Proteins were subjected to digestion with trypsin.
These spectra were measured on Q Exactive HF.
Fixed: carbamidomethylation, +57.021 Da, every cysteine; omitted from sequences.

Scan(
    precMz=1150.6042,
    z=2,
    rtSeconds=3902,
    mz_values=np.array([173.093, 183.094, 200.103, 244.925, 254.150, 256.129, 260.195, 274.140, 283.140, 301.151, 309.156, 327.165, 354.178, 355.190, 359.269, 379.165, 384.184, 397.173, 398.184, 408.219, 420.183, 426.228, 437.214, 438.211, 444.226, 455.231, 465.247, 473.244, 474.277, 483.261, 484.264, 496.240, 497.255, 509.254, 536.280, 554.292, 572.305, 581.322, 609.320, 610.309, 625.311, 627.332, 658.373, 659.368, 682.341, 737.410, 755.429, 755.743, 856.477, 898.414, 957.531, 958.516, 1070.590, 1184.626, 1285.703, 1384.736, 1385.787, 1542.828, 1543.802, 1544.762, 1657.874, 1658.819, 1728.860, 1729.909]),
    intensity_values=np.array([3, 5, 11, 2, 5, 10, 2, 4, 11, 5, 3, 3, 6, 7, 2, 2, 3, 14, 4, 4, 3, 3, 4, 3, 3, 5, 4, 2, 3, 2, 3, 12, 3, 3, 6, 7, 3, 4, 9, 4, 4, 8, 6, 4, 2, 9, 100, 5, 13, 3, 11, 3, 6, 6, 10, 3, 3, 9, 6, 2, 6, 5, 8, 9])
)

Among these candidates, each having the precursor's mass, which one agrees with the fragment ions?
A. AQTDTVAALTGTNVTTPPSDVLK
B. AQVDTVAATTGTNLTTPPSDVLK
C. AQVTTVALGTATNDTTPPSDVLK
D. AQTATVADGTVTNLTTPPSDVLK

Candidate D, AQTATVADGTVTNLTTPPSDVLK.

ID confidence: firm, 99%
Ion assignments: 260.195: y2 | 359.269: y3 | 658.373: y6 | 755.429: y7 | 856.477: y8 | 957.531: y9 | 1070.590: y10 | 1285.703: y12 | 1542.828: y15 | 1657.874: y16 | 200.103: b2 | 301.151: b3 | 473.244: b5 | 572.305: b6 | 737.410: y7-H2O | 283.140: b3-H2O | 354.178: b4-H2O | 455.231: b5-H2O | 554.292: b6-H2O | 898.414: b10-H2O | 173.093: internal-TA | 256.129: internal-TAT-H2O | 274.140: internal-TAT | 397.173: internal-PPSD | 496.240: internal-PPSDV | 609.320: internal-PPSDVL